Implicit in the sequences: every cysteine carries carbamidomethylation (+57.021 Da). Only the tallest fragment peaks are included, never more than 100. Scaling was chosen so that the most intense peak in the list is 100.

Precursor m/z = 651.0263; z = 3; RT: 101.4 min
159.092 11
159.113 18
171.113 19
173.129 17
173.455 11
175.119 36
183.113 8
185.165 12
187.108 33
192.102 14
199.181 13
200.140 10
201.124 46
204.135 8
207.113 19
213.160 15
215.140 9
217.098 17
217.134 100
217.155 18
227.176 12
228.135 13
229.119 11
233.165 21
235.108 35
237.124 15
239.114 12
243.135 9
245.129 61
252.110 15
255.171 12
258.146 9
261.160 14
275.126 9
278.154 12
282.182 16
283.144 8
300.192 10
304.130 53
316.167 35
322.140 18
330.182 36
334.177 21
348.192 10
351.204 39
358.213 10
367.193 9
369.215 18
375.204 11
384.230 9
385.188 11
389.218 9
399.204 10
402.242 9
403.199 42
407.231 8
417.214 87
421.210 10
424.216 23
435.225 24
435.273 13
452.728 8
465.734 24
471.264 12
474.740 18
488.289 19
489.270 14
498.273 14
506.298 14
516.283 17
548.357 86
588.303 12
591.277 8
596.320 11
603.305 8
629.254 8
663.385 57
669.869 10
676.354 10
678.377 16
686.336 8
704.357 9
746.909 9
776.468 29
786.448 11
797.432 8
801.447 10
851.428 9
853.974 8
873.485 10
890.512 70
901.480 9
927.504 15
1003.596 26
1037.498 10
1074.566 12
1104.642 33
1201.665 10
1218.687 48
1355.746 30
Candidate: PFITHHNTLNIDLFLR
Est. probability: 99%
Next best: nothing close
Modified residues: none | Chemical formula: C91H139N25O23 | Calculated mass: 1950.0476 Da | Error: +4.9 ppm | Matched intensity: 40% | Cleavages seen: 14 of 15 | Precursor neutral mass: 1950.057 Da
Assigned peaks:
mz,ion
175.119,y1
435.273,y3
548.357,y4
663.385,y5
776.468,y6
890.512,y7
1003.596,y8
1104.642,y9
1218.687,y10
1355.746,y11
678.377,y11^2+
746.909,y12^2+
797.432,y13^2+
853.974,y14^2+
927.504,y15^2+
245.129,b2
358.213,b3
596.320,b5
367.193,b6^2+
424.216,b7^2+
474.740,b8^2+
588.303,b10^2+
873.485,y7-NH3
1201.665,y10-NH3
669.869,y11-NH3^2+
465.734,b8-H2O^2+
217.134,a2
489.270,internal IDLF

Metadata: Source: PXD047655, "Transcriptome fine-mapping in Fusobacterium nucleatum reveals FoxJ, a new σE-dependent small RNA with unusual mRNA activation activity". Taxonomy: Fusobacterium nucleatum subsp. nucleatum ATCC 23726. Recorded for this sample: strain: ATCC 23726; material: cells; genome: NZ_CP028109.1. The peptides come from proteins digested with trypsin. Recorded with HCD fragmentation (instrument: Orbitrap Fusion).